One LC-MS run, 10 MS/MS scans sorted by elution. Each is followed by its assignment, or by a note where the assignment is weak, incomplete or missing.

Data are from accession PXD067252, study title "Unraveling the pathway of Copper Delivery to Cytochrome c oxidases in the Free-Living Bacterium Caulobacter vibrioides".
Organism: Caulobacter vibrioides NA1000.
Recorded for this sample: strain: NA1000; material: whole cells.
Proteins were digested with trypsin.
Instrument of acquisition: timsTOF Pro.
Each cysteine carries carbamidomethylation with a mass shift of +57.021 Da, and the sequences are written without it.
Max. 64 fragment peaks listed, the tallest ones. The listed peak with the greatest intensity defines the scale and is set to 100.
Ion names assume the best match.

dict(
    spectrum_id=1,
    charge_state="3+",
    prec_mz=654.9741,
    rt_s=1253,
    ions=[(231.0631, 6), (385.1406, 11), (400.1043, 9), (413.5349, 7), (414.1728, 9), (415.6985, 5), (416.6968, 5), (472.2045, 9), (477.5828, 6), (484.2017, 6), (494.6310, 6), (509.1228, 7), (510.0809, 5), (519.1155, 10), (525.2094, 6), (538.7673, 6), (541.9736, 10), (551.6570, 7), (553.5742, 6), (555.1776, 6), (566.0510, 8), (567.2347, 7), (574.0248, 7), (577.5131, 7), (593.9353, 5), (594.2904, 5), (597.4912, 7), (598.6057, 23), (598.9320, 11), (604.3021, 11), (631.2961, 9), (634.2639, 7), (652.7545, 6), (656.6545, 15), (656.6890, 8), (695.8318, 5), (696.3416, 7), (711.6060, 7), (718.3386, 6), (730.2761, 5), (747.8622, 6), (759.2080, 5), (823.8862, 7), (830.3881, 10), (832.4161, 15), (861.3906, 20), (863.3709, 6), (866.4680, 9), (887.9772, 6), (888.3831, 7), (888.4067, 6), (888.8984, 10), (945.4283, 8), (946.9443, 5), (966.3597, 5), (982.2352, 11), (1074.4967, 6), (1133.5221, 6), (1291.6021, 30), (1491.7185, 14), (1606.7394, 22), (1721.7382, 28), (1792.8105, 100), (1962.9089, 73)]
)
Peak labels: y(7)++ = 415.6985, b(5)+ = 472.2045, y(5)+ = 604.3021, y(17)+++ = 631.2961, y(12)++ = 695.8318, y(7)+ = 830.3881, y(15)++ = 861.3906, y(16)-NH3++ = 888.3831, y(8)+ = 945.4283, b(11)+ = 1133.5221, y(11)+ = 1291.6021, y(13)+ = 1491.7185, y(14)+ = 1606.7394, y(15)+ = 1721.7382, y(16)+ = 1792.8105, precursor+ = 1962.9089
Leading candidate: AVADDTVSMKDPQ[Deamidated]KDADR (0.95)
Mods: deamidation on Q13
Precursor error: +0.2 ppm
Precursor neutral mass: 1961.900 Da

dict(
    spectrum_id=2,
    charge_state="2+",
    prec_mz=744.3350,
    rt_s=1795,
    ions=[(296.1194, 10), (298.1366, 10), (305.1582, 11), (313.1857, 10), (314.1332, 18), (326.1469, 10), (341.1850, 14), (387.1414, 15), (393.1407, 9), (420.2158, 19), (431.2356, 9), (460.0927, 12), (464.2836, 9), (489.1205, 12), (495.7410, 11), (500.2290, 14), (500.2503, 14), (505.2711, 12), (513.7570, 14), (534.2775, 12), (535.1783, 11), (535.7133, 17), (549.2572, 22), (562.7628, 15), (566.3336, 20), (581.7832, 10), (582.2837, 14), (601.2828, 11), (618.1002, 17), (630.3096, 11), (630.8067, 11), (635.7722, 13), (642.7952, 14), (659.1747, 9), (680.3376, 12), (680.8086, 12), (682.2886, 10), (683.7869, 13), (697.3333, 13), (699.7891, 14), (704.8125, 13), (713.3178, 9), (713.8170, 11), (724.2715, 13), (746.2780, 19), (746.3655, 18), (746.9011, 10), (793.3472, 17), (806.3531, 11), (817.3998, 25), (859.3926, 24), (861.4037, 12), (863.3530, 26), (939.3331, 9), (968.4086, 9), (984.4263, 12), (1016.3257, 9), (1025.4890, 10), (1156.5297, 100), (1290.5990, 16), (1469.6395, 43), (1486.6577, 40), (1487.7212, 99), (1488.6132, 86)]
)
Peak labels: b(3)-H2O+ = 314.1332, y(4)+ = 420.2158, b(5)+ = 500.2290, y(5)+ = 549.2572, y(7)+ = 859.3926, y(10)+ = 1156.5297
Leading candidate: TTQ[Deamidated]PAEYFEASSR (0.65)
Precursor neutral mass: 1486.655 Da

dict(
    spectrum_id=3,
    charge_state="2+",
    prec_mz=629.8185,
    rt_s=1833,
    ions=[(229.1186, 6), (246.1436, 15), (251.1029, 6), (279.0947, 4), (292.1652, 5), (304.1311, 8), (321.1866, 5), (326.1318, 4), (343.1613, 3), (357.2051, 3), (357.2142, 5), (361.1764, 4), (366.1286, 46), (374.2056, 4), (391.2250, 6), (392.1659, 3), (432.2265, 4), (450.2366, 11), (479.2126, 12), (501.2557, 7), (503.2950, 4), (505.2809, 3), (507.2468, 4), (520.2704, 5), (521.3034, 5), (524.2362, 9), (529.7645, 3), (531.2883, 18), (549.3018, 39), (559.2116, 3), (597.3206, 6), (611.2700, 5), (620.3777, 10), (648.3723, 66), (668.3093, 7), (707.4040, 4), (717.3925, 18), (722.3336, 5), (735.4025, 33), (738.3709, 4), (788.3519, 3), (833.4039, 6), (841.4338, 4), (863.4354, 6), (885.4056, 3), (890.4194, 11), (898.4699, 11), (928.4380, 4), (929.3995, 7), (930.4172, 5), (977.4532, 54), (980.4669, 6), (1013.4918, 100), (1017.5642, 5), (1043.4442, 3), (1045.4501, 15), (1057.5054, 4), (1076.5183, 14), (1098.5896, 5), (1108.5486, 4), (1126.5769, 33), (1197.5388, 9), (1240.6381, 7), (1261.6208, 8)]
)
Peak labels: y(2)-NH3+ = 229.1186, y(2)+ = 246.1436, internal-SY = 251.1029, internal-YD = 279.0947, b(2)+ = 292.1652, a(3)+ = 321.1866, y(3)-H2O+ = 343.1613, internal-GTVV = 357.2142, y(3)+ = 361.1764, internal-SYD = 366.1286, b(4)-H2O+ = 432.2265, b(4)+ = 450.2366, internal-SYDL = 479.2126, b(9)++ = 507.2468, y(4)+ = 524.2362, b(5)-H2O+ = 531.2883, b(5)+ = 549.3018, y(5)+ = 611.2700, a(6)+ = 620.3777, b(6)+ = 648.3723, a(7)+ = 707.4040, b(7)-H2O+ = 717.3925, b(7)+ = 735.4025, b(8)+ = 898.4699, b(9)+ = 1013.4918, a(10)+ = 1098.5896, b(10)-H2O+ = 1108.5486, b(10)+ = 1126.5769
Leading candidate: KYGTVVSYDLN (0.99)
Mods: none
Precursor error: -1.3 ppm
Precursor neutral mass: 1257.622 Da

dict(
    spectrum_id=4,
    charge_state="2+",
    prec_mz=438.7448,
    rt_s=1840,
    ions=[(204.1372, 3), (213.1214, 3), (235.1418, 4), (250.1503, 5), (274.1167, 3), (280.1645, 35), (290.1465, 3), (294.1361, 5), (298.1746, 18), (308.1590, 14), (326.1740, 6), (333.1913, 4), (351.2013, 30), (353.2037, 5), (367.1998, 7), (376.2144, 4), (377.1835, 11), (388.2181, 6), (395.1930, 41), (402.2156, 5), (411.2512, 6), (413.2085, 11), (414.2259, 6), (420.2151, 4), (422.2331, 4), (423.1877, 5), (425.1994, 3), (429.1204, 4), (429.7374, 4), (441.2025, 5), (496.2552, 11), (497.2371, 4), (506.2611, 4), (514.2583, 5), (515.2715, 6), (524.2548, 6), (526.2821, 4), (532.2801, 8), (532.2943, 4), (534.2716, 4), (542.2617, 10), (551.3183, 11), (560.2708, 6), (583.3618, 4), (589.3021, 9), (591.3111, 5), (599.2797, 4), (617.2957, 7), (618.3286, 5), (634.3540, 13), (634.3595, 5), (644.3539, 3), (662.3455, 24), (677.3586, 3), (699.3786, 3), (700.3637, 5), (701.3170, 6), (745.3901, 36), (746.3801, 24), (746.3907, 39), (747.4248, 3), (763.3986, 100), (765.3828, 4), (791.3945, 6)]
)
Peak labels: y(2)+ = 204.1372, a(3)+ = 298.1746, b(3)-H2O+ = 308.1590, b(3)+ = 326.1740, y(3)-H2O+ = 333.1913, y(3)+ = 351.2013, precursor-H2O++ = 429.7374, b(5)+ = 526.2821, y(5)+ = 551.3183, y(6)+ = 634.3540, y(7)-H2O+ = 745.3901, y(7)-NH3+ = 746.3801, y(7)+ = 763.3986
Leading candidate: IET[Dehydrated]ISFGK (0.85)
Mods: dehydration on T3
Precursor error: -0.3 ppm
Precursor neutral mass: 875.475 Da

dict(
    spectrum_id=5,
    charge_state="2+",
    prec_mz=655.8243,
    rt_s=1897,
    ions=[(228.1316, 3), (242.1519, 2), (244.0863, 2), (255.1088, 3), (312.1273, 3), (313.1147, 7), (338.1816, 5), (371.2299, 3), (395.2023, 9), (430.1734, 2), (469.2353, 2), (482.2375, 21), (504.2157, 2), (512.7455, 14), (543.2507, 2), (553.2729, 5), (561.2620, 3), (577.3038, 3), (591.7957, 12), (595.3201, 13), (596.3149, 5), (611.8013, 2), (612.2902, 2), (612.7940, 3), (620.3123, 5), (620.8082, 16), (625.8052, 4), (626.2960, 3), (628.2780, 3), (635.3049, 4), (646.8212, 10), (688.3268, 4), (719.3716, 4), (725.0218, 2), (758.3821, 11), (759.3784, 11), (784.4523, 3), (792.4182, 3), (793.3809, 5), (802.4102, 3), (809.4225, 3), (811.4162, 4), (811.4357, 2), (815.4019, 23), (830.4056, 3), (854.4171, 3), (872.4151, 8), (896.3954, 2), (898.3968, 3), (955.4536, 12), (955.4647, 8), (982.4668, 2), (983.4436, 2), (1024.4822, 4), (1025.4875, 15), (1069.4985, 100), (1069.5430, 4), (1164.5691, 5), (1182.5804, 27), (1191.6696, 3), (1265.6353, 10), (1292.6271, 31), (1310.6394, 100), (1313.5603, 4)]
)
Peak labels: internal-LN = 228.1316, b(3)+ = 242.1519, internal-NT[Dehydrated]G = 255.1088, internal-NT[Dehydrated]GG = 312.1273, y(2)+ = 338.1816, y(3)+ = 395.2023, y(9)-H2O++ = 469.2353, y(4)+ = 482.2375, b(7)+ = 553.2729, y(5)-H2O+ = 577.3038, y(11)++ = 591.7957, y(5)+ = 595.3201, y(12)-NH3++ = 611.8013, y(12)++ = 620.3123, precursor-H2O++ = 646.8212, y(6)+ = 758.3821, b(9)-H2O+ = 811.4162, y(7)+ = 815.4019, y(8)-H2O+ = 854.4171, y(8)+ = 872.4151, y(9)+ = 955.4647, y(10)+ = 1069.4985, y(11)-H2O+ = 1164.5691, y(11)+ = 1182.5804, precursor+ = 1310.6394
Leading candidate: AGLNT[Dehydrated]GGYLSGYR (0.90)
Mods: dehydration on T5
Precursor error: -5.7 ppm
Precursor neutral mass: 1309.634 Da

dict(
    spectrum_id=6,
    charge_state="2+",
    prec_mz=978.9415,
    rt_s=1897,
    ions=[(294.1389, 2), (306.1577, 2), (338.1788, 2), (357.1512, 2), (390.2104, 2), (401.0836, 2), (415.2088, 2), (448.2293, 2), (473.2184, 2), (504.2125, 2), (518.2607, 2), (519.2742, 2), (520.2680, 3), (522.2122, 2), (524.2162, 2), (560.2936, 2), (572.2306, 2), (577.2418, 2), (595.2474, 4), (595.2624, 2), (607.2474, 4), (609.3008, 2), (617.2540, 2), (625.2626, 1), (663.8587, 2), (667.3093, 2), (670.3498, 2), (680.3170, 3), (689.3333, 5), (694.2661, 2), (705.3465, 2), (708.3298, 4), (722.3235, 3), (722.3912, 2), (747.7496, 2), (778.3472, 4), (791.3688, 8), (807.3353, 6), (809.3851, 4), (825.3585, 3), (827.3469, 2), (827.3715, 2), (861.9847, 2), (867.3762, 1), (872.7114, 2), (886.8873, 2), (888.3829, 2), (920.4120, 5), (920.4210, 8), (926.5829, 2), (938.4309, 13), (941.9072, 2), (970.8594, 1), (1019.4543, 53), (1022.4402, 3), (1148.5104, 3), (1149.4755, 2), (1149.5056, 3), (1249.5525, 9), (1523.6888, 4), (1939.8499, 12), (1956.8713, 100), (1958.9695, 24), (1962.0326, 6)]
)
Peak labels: y(2)+ = 306.1577, y(4)+ = 448.2293, internal-CLTE = 504.2125, y(5)+ = 519.2742, internal-SYCL = 524.2162, b(5)-H2O+ = 577.2418, b(5)+ = 595.2474, b(6)+ = 708.3298, y(8)+ = 778.3472, b(7)-H2O+ = 791.3688, b(7)+ = 809.3851, y(17)++ = 886.8873, b(8)-H2O+ = 920.4210, b(8)+ = 938.4309, y(11)+ = 1019.4543, y(12)+ = 1148.5104, y(12)+ isotope = 1149.5056, y(13)+ = 1249.5525, precursor+ = 1956.8713
Leading candidate: IASYCLTEPGSGSDAAAMR (0.99)
Mods: only the fixed ones
Precursor error: -1.7 ppm
Precursor neutral mass: 1955.868 Da

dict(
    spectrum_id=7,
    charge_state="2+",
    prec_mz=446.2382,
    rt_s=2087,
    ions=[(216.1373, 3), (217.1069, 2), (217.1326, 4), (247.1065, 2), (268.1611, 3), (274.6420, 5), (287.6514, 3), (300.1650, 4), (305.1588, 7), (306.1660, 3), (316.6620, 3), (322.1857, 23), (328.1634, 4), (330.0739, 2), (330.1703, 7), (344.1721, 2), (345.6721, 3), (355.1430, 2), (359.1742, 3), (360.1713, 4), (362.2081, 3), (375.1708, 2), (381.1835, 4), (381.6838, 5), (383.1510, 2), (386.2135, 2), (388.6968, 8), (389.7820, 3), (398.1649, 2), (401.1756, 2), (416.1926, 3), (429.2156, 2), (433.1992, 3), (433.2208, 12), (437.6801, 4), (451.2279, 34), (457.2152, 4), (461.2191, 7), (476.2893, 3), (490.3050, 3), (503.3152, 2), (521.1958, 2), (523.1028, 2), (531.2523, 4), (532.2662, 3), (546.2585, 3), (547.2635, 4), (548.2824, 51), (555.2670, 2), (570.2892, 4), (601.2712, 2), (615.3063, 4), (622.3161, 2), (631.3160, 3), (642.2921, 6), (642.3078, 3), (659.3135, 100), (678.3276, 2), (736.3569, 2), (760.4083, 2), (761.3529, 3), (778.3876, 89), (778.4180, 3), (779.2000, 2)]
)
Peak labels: y(4)++ = 274.6420, y(2)-NH3+ = 305.1588, y(2)+ = 322.1857, internal-FT[Dehydrated]P = 328.1634, y(6)-NH3++ = 381.1835, y(3)-H2O+ = 433.2208, y(3)+ = 451.2279, y(4)-NH3+ = 531.2523, y(4)+ = 548.2824, b(5)+ = 570.2892, y(5)+ = 631.3160, y(6)-NH3+ = 761.3529, y(6)+ = 778.3876
Leading candidate: LFT[Dehydrated]PEFR (0.85)
Mods: dehydration on T3
Precursor error: -3.6 ppm
Precursor neutral mass: 890.462 Da

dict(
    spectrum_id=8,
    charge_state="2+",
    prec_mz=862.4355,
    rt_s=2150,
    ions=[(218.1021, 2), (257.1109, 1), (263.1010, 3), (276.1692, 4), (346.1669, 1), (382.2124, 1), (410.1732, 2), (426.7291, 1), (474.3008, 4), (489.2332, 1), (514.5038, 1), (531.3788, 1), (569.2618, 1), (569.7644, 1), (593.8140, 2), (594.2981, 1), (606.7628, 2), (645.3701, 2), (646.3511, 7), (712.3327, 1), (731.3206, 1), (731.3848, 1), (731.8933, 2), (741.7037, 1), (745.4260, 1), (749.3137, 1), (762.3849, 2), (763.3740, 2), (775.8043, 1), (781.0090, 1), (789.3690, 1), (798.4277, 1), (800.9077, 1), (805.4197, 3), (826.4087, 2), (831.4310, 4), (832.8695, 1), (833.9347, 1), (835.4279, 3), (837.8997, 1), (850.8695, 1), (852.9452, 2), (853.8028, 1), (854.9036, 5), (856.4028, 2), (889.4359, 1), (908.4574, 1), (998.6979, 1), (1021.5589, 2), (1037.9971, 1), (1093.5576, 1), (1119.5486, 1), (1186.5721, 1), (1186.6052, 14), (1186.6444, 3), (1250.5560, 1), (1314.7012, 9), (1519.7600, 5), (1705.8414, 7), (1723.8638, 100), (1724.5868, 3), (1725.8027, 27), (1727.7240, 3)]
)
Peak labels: b(2)+ = 263.1010, b(3)+ = 410.1732, y(4)+ = 474.3008, y(11)++ = 593.8140, y(6)+ = 646.3511, y(13)++ = 731.3848, y(13)++ isotope = 731.8933, b(7)+ = 835.4279, y(8)+ = 889.4359, y(11)+ = 1186.6052, b(11)+ = 1250.5560, y(12)+ = 1314.7012, precursor+ = 1723.8638
Leading candidate: DFFKPTVQDGN[Deamidated]SVLR (0.75)
Precursor neutral mass: 1722.856 Da

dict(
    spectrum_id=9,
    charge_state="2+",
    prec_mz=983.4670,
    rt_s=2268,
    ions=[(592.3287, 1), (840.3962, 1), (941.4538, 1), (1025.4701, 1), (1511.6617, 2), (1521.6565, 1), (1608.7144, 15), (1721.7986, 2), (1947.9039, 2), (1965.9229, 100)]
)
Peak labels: b(5)+ = 592.3287, y(8)+ = 840.3962, b(8)+ = 941.4538, y(10)+ = 1025.4701, y(14)+ = 1511.6617, y(15)+ = 1608.7144, y(16)+ = 1721.7986, precursor+ = 1965.9229
Leading candidate: MLLPHGYEGQGPEHSSAR (0.90)
Mods: none
Precursor error: +1.6 ppm
Precursor neutral mass: 1964.919 Da

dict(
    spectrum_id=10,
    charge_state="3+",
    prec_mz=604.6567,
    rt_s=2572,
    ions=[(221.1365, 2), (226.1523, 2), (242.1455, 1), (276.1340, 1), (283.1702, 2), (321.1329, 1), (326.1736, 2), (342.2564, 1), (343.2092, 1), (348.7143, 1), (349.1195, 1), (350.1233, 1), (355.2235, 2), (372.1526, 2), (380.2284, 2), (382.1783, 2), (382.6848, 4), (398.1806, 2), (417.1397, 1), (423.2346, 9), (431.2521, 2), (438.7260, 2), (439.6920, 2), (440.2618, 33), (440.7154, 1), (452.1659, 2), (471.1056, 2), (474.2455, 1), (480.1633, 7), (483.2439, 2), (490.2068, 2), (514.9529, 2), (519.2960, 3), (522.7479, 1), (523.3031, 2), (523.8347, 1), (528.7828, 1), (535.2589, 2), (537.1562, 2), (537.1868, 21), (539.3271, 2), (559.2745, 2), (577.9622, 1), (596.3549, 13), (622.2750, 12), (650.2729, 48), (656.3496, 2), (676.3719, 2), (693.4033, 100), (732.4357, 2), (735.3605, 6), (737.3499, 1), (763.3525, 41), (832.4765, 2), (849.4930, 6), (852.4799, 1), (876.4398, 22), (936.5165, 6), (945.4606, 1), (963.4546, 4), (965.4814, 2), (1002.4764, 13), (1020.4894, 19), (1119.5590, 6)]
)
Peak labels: a(4)+ = 321.1329, y(3)+ = 343.2092, b(4)+ = 349.1195, b(8)++ = 382.1783, y(4)-NH3+ = 423.2346, b(9)++ = 438.7260, y(4)+ = 440.2618, b(5)+ = 480.1633, b(6)+ = 537.1868, y(5)+ = 539.3271, y(6)+ = 596.3549, a(7)+ = 622.2750, b(7)+ = 650.2729, y(7)-NH3+ = 676.3719, y(7)+ = 693.4033, y(15)++ = 732.4357, a(8)+ = 735.3605, b(8)+ = 763.3525, y(9)-NH3+ = 832.4765, y(9)+ = 849.4930, b(9)+ = 876.4398, y(10)+ = 936.5165, b(10)-H2O+ = 945.4606, b(10)+ = 963.4546, b(11)-H2O+ = 1002.4764, b(11)+ = 1020.4894, b(12)+ = 1119.5590
Leading candidate: HN[Ammonia-loss]GGMGLLLSGVPGVPPAR (0.70)
Precursor neutral mass: 1810.948 Da